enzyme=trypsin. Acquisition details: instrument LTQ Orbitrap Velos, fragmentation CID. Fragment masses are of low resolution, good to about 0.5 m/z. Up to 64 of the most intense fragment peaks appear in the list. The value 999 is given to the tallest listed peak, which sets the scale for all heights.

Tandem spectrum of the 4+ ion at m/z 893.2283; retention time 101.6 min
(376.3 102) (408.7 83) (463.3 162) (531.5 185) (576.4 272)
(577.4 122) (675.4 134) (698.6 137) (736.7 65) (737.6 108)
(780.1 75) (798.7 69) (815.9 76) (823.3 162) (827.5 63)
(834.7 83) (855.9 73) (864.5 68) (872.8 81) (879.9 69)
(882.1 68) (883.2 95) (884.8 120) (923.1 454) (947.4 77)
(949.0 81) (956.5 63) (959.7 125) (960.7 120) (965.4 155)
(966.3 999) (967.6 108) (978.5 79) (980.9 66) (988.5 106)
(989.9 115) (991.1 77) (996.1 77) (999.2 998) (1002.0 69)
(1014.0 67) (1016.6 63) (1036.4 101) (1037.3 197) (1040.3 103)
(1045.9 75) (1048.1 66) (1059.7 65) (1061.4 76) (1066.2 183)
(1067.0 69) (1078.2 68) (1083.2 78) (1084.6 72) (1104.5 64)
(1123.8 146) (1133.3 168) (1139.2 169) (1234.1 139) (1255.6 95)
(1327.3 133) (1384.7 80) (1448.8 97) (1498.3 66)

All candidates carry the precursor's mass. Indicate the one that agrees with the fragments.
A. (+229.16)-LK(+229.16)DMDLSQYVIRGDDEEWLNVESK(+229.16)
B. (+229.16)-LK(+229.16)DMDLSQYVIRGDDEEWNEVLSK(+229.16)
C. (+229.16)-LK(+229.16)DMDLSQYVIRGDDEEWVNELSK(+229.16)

The answer is B. Compare the matched b and y ions: 17 for A, 22 for B and 19 for C.

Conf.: 99%
Peak identities:
y1 376.3
y2 463.3
y3 576.4
y4 675.4
b3²⁺ 408.7
b5 1061.4
b5²⁺ 531.5
b11²⁺ 883.2
b13²⁺ 989.9
b14³⁺ 698.6
b17²⁺ 1234.1
b18³⁺ 884.8
b19³⁺ 923.1
b20³⁺ 966.3
b21³⁺ 999.2
y3 isotope 577.4